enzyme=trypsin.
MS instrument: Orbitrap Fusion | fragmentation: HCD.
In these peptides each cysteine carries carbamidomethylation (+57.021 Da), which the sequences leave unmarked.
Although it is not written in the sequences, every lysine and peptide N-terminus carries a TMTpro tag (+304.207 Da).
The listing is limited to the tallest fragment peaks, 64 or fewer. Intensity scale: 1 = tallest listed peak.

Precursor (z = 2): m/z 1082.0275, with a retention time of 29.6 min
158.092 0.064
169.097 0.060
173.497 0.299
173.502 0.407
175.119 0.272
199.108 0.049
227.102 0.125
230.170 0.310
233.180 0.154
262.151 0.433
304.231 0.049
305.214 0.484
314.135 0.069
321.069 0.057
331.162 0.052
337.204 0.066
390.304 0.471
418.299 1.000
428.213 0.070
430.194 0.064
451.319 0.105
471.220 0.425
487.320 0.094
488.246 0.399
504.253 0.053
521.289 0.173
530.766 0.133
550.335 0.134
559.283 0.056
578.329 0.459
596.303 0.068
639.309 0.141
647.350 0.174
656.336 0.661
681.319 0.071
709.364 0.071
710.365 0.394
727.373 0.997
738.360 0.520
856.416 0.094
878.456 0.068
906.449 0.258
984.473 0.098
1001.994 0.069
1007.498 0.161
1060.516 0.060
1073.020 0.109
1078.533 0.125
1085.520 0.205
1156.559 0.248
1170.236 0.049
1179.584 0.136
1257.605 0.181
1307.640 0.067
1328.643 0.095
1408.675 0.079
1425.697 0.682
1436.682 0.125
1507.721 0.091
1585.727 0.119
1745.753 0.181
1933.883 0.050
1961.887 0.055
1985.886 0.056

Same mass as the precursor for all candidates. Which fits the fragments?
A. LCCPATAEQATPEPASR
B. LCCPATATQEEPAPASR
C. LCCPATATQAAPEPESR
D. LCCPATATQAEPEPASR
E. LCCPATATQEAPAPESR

LCCPATATQEAPAPESR, labeled E. Series b and y, matched ions: 18 for A, 21 for B, 20 for C, 22 for D and 25 for E.

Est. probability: 0.99
Interpreted peaks: 175.12 y1; 262.15 y2; 488.25 y4; 559.28 y5; 656.34 y6; 727.37 y7; 856.42 y8; 984.47 y9; 1085.52 y10; 1156.56 y11; 1257.61 y12; 1328.64 y13; 1425.70 y14; 1585.73 y15; 1745.75 y16; 418.30 b1; 578.33 b2; 738.36 b3; 906.45 b5; 1007.50 b6; 1078.53 b7; 1179.58 b8; 1307.64 b9; 1436.68 b10; 1507.72 b11; 158.09 y1-NH3; 471.22 y4-NH3; 639.31 y6-NH3; 709.36 y7-H2O; 1408.68 y14-NH3; 1060.52 b7-H2O; 390.30 a1; 550.34 a2; 710.37 a3; 878.46 a5; 1073.02 parent-H2O++; 169.10 internal PA; 199.11 internal PE-CO; 227.10 internal PE; 314.14 internal PES; 321.07 internal CC; 430.19 internal ATQE; 305.21 cleaved tag